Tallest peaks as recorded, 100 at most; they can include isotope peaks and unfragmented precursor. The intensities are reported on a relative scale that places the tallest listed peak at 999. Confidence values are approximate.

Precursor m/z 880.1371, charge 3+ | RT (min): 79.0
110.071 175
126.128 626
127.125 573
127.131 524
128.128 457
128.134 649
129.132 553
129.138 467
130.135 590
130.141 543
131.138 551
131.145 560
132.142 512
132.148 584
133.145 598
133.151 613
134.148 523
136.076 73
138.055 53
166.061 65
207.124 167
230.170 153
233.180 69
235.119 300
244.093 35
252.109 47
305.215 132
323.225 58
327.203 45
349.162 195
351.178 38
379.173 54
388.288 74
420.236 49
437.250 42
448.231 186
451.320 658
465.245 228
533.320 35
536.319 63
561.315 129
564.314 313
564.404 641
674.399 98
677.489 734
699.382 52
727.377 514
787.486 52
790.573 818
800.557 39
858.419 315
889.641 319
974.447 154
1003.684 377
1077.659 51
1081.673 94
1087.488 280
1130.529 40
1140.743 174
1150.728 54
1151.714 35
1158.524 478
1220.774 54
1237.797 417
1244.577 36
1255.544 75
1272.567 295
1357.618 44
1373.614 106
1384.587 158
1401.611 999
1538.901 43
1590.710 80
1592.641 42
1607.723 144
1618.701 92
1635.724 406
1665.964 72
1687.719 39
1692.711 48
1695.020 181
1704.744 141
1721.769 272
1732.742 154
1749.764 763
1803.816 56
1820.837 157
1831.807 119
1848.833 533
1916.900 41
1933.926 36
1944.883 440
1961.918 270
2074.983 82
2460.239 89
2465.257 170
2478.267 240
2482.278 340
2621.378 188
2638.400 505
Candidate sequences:
#1 [+304.2071]-C[+57.0215]VYMDNANEPHNVIILK[+304.2071] (confident, 99%)
Mods: a TMTpro tag on the N-terminus, carbamidomethylation on C1 and a TMTpro tag on K17 | Molecular formula: C104[13C]14H190N26[15N]4O33S2 | Calculated mass: 2637.3904 Da | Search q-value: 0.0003 | Organism: Rattus norvegicus | Measured neutral mass: 2637.389 Da | Order not fixed by the main ion series: none
Marked peaks: {"110.071": "H immonium", "126.128": "reporter", "127.125": "reporter", "127.131": "reporter", "128.128": "reporter", "128.134": "reporter", "129.132": "reporter", "129.138": "reporter", "130.135": "reporter", "130.141": "reporter", "131.138": "reporter", "131.145": "reporter", "132.142": "reporter", "132.148": "reporter", "133.145": "reporter", "133.151": "reporter", "134.148": "reporter", "136.076": "Y immonium", "207.124": "int PH-CO", "235.119": "int PH", "244.093": "int NE", "252.109": "int HN", "305.215": "tag ion", "327.203": "int NVI", "349.162": "int PHN", "351.178": "int HNV", "437.250": "a1", "448.231": "int PHNV", "451.320": "y1", "465.245": "b1", "536.319": "a2", "561.315": "int PHNVI", "564.314": "b2", "564.404": "y2", "674.399": "int PHNVII", "677.489": "y3", "699.382": "a3", "727.377": "b3", "790.573": "y4", "858.419": "b4", "889.641": "y5", "1003.684": "y6", "1087.488": "b6", "1130.529": "a7", "1140.743": "y7", "1158.524": "b7", "1220.774": "y8-NH3", "1237.797": "y8", "1244.577": "a8", "1255.544": "b8-NH3", "1272.567": "b8", "1373.614": "a9", "1384.587": "b9-NH3", "1401.611": "b9", "1607.723": "a11", "1618.701": "b11-NH3", "1635.724": "b11", "1665.964": "y12", "1721.769": "a12", "1732.742": "b12-NH3", "1749.764": "b12", "1820.837": "a13", "1831.807": "b13-NH3", "1848.833": "b13", "1933.926": "a14", "1944.883": "b14-NH3", "1961.918": "b14", "2638.400": "prec"}

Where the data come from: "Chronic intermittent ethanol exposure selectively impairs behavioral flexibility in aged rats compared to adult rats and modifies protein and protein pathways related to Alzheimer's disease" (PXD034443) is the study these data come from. In terms of species, the sample is from Rattus norvegicus. Recorded for this sample: material: hippocampus; time: young adult (8 weeks old at start); tmt mix: ethanol gavage and water gavage rats; fraction: 4. Digestion: trypsin. Source instrument: Q Exactive HF.